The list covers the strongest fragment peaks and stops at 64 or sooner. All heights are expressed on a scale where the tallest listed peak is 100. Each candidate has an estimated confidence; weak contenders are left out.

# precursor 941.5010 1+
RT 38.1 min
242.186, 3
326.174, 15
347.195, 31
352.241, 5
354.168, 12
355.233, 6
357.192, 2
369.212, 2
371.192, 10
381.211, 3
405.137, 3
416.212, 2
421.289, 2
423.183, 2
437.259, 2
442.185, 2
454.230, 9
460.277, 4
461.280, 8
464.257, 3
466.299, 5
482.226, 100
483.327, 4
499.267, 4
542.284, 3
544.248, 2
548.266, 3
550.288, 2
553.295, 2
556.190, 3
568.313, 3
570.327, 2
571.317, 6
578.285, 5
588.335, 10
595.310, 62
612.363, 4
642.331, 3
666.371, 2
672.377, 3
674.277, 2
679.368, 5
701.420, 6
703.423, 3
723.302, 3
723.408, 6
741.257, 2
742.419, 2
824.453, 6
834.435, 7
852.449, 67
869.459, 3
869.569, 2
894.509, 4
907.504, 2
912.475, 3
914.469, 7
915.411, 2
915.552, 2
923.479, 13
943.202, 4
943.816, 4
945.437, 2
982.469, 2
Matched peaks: y3 = 347.195 | y4 = 460.277 | y5 = 588.335 | y6 = 701.420 | b3 = 354.168 | b4 = 482.226 | b5 = 595.310 | b6 = 723.408 | b7 = 852.449 | y5-H2O = 570.327 | y5-NH3 = 571.317 | b5-NH3 = 578.285 | b7-H2O = 834.435 | a3 = 326.174 | a4 = 454.230 | a7 = 824.453 | parent-H2O = 923.479 | internal-LK = 242.186 | internal-IQL = 355.233 | internal-EIQ = 371.192 | internal-IQLK = 483.327
Proposed sequence: (pyro)-QEIQLKEA
Confidence: 99%
Modified residues: cyclisation to pyroglutamate on the N-terminus
Chemical formula: C41H68N10O15
Theoretical neutral mass: 940.4866 Da
Mass error: +7.6 ppm
Backbone bonds with an ion: 6 of 7
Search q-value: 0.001
Residues whose order the peaks leave open: Q1-E2

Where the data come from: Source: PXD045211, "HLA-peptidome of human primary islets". Biological source: Homo sapiens. Recorded for this sample: material: pancreatic islets; clinical group: non-diabetic donor; treatment: none (untreated); extract: HLA class I-bound peptides (W6/32 immunoprecipitation). Digestion: none; peptides measured without protease treatment. The data come from timsTOF SCP.